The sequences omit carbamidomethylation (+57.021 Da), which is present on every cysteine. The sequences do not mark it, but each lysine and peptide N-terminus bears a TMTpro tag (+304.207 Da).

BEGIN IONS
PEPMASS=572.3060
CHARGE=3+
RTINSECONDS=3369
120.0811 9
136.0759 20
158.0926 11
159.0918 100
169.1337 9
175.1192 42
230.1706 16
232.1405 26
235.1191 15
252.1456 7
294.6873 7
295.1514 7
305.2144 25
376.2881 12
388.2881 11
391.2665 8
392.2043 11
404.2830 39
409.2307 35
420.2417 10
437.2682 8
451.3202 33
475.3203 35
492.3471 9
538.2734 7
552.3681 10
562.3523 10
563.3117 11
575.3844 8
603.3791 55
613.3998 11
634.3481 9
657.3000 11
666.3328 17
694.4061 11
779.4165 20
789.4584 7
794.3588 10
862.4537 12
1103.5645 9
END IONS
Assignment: VAQWM(ox)IQEPHR (prob. 99%)
PTMs: oxidation on M5
Elemental formula: C70[13C]7H120N20[15N]2O20S
Backbone bonds with an ion: 9 of 10
Protein: Adenosine kinase (Adk, Q64640)
Protein's organism: Rattus norvegicus
Stretches of unproven order: P9-H10
Assignments: 158.0926: y1-NH3, 159.0918: imm. W, 175.1192: y1, 235.1191: internal PH, 295.1514: y2-NH3, 305.2144: intact tag, 376.2881: a1, 392.2043: y3-NH3, 404.2830: b1, 409.2307: y3, 475.3203: b2, 538.2734: y4, 575.3844: a3, 603.3791: b3, 666.3328: y5, 779.4165: y6, 789.4584: b4, 862.4537: y7-CH4SO

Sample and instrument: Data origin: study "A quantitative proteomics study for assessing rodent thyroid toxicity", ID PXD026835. The sample derives from Rattus norvegicus. Sample conditions: strain: Wistar (RjHan:WI), male; material: liver; fraction: 1. Digestion: trypsin. MS2 spectra: HCD, acquired on Q Exactive HF.